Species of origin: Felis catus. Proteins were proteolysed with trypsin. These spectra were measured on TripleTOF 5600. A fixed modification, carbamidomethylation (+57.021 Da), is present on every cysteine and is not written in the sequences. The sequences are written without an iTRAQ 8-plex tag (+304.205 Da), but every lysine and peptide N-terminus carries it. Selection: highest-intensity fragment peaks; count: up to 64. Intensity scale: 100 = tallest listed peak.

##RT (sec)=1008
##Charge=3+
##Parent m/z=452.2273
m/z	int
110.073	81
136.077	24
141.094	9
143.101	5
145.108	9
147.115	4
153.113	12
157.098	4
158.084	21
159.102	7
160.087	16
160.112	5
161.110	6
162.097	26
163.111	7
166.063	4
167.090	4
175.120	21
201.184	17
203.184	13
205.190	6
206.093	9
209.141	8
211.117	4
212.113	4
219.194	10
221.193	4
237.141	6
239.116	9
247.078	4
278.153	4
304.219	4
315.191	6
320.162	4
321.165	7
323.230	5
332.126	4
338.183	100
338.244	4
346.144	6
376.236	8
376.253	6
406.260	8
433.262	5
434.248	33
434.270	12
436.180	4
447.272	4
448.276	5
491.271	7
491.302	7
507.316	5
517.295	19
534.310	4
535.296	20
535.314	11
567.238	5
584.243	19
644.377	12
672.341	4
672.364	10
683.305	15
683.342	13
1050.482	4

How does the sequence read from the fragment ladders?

A precursor at m/z 452.2273 with charge 3+ means a neutral mass of 1353.660 Da.

y series, C-terminal end first, starting from the mass of water plus a proton (19.018):
y1 175.120: +156.102 = R
y2 338.183: +163.063 = Y
y4 584.243: +246.060 = perhaps D + M (order unknown)
y5 683.305: +99.062 = V
Intact peptide (MH+) less the final y ion: 671.36 = a gap of unknown composition

Start at 1.007 (a proton) and follow the b series from the N-terminus:
b1 434.248: +433.241 = E with the terminal +304.21
b2 535.296: +101.048 = T
b3 672.364: +137.068 = H

Partial sequence: ETHV<gap 246.060>YR.

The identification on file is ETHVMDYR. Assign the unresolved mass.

MD weighs 246.067, for the gap of 246.060.
Total: 1353.665 Da calculated, 1353.660 Da from the precursor.

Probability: 0.99
Peak labels: 175.120 [y1 +R], 338.183 [y2 +Y], 584.243 [y4 +MD], 683.305 [y5 +V], 434.248 [b1 +E], 535.296 [b2 +T], 672.364 [b3 +H], 436.180 [y3-NH3], 517.295 [b2-H2O], 406.260 [a1], 507.316 [a2], 644.377 [a3], 110.073 [immonium H], 136.077 [immonium Y]